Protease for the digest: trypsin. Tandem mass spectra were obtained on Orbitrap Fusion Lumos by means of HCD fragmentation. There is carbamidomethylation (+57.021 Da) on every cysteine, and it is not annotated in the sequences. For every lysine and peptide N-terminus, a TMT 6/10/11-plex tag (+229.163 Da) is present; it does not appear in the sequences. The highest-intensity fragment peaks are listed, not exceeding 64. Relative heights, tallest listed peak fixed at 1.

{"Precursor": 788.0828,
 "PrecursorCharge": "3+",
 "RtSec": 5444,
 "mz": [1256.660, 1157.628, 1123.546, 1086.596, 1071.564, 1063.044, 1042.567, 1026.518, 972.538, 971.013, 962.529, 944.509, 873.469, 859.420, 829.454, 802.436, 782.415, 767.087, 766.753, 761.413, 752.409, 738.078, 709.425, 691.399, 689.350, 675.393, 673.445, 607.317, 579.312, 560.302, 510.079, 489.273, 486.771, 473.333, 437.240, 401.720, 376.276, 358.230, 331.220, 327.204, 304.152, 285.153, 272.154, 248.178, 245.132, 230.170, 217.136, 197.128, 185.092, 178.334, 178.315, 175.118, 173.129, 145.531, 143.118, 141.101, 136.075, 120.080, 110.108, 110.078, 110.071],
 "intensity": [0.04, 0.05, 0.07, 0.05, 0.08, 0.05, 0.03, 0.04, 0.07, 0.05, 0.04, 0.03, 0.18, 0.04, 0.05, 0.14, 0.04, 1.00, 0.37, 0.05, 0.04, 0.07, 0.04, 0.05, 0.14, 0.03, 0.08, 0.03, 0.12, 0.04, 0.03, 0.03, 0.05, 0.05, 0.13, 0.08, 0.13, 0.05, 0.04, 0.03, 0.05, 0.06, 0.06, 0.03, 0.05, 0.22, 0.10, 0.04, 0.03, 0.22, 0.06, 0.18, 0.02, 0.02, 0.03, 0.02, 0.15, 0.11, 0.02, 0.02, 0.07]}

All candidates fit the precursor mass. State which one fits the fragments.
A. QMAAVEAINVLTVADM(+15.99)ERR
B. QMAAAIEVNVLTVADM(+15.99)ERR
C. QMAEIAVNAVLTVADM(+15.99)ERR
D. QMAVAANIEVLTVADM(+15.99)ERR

(C)
Matched ions (b and y): 8 for A, 8 for B, 12 for C and 7 for D.

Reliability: 99%
Ions assigned:
- y1, 175.118
- y2, 331.220
- y4++, 304.152
- b1, 358.230
- b2, 489.273
- b3, 560.302
- b4, 689.350
- b5, 802.436
- b6, 873.469
- b7, 972.538
- b8, 1086.596
- b9, 1157.628
- y4-CH4SO++, 272.154
- y9-CH4SO, 1042.567
- parent-CH4SO+++, 766.753
- parent-NH3+++, 782.415
- cleaved tag, 230.170